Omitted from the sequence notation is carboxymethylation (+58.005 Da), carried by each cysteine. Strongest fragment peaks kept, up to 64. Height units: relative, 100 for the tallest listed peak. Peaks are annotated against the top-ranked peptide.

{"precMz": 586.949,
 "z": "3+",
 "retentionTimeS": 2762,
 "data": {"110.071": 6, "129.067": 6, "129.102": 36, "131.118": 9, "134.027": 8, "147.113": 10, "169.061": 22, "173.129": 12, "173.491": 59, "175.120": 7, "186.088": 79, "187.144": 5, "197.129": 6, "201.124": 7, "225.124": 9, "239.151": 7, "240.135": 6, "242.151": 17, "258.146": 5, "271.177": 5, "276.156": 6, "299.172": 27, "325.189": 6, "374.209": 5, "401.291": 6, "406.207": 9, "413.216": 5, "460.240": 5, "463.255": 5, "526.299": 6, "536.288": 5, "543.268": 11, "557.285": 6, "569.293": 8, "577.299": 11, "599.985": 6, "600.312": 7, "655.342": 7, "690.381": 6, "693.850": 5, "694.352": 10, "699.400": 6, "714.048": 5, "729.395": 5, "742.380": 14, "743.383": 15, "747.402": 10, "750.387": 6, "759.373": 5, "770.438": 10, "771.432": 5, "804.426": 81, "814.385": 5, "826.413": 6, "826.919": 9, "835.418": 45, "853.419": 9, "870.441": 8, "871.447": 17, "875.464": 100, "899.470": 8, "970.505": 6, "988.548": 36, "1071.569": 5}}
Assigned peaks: 147.113: y1+ +K, 276.156: y2+ +E, 413.216: y3+ +H, 526.299: y4+ +L, 655.342: y5+ +E, 742.380: y6+ +S, 870.441: y7+ +Q, 129.102: y1-H2O+, 258.146: y2-H2O+, 853.419: y7-NH3+, 110.071: imm H
Candidate: KVLDANSCQSELHEK [high]
Mods: only the fixed ones
Chemical formula: C72H119N21O28S
Calculated monoisotopic mass: 1757.8254 Da
Intensity explained: 13%
Bonds covered: 7 of 14
Taxon: Homo sapiens
Stretches of unproven order: K1-C8
Further peaks fit a co-eluting peptide: GQIAGGINTGSAK (2+), giving 186.088: b2+, 299.172: b3+, 463.255: y5+, 577.299: y6+, 690.381: y7+, 747.402: y8+, 804.426: y9+, 875.464: y10+, 988.548: y11+

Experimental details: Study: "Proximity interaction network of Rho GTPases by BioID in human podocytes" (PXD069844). Taxonomy: Homo sapiens. The sample: material: immortalized podocytes, streptavidin pulldown; treatment: BioID bait Cdc42; genotype: wild type. Peptides were produced with trypsin as the protease. Instrument | Orbitrap Fusion.